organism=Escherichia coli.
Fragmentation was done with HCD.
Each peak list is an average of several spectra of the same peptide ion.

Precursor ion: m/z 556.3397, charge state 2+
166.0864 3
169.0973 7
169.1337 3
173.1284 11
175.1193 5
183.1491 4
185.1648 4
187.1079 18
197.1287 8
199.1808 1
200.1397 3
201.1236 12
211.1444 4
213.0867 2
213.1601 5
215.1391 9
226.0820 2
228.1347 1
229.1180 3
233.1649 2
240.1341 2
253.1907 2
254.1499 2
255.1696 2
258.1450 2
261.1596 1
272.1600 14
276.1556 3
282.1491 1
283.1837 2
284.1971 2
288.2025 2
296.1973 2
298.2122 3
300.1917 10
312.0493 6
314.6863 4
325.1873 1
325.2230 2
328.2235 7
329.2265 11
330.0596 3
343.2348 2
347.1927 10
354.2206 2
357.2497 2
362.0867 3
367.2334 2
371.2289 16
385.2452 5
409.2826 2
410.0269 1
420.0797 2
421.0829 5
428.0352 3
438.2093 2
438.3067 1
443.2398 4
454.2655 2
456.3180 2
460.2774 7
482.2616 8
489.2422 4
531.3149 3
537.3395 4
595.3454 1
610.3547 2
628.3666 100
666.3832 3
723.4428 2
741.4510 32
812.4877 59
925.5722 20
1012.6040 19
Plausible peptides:
1. VSIALPALAEK: high
Modified residues: none | Calculated monoisotopic mass: 1110.6649 Da | Bond coverage: 9 of 10 | Source protein: Pyruvate kinase I (pykF, P0AD61) | Residues the ladder does not order: E10-K11
Fragment ions:
169.0973	b2-H2O
173.1284	internal-SI-CO
183.1491	internal-LP-CO
187.1079	b2
201.1236	internal-SI
211.1444	internal-LP
254.1499	internal-SIA-H2O
258.1450	y2-H2O
272.1600	internal-SIA
276.1556	y2
298.2122	internal-IAL
300.1917	b3
314.6863	y6++
343.2348	a4
347.1927	y3
371.2289	b4
385.2452	internal-SIAL
460.2774	y4
482.2616	internal-PALAE
531.3149	y5
610.3547	y6-H2O
628.3666	y6
723.4428	y7-H2O
741.4510	y7
812.4877	y8
925.5722	y9
1012.6040	y10